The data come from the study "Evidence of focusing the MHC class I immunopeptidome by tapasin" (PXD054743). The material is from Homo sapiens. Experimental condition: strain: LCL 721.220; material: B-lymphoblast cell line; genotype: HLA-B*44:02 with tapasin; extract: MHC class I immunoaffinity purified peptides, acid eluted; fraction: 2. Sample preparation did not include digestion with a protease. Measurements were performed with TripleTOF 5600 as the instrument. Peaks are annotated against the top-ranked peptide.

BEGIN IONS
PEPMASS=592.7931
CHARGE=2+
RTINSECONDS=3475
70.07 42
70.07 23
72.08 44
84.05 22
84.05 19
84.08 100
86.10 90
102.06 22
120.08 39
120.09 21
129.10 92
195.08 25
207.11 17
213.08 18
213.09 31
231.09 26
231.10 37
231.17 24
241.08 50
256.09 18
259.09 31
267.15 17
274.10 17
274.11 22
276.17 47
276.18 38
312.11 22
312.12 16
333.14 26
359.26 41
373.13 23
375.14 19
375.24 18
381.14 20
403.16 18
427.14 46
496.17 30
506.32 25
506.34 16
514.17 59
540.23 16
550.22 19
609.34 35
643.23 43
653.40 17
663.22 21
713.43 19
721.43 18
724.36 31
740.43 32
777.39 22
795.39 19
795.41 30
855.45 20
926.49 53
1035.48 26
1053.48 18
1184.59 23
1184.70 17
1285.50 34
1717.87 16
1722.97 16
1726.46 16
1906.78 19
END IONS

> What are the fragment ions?
231.17,y2+
359.26,y3+
506.34,y4+
653.40,y5+
740.43,y6+
855.45,y7+
926.49,y8+
259.09,b2+
1053.48,b9+
241.08,b2-H2O+
312.11,b3-H2O+
427.14,b4-H2O+
514.17,b5-H2O+
1035.48,b9-H2O+
102.06,a1+
231.10,a2+
256.09,int ADS-H2O
274.10,int ADS
120.08,Imm-F

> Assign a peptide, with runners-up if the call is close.
EEADSFFKVL (confidence 99%)

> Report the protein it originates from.
BLOC-2 complex member HPS3 (HPS3, Q969F9), residues 757 to 766.